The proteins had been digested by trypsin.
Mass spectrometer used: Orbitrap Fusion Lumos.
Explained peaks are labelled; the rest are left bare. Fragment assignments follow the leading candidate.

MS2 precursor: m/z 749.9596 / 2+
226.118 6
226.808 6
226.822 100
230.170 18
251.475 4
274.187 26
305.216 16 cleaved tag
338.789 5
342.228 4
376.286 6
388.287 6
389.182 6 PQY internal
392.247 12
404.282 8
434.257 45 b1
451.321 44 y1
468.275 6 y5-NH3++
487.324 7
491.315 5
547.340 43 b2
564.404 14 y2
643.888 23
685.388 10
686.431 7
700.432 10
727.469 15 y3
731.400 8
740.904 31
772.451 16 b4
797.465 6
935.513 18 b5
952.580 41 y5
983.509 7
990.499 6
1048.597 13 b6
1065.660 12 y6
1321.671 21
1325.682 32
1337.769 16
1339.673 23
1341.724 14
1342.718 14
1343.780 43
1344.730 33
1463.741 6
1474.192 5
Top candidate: (tmtpro)-ELPQYIK(tmtpro) (prob. 98%)
PTMs: a TMTpro tag on the N-terminus and a TMTpro tag on K7
Monoisotopic mass: 1497.9052 Da
Matched intensity: 35%
Observed mass: 1497.905 Da
Order not fixed by the main ion series: P3-Q4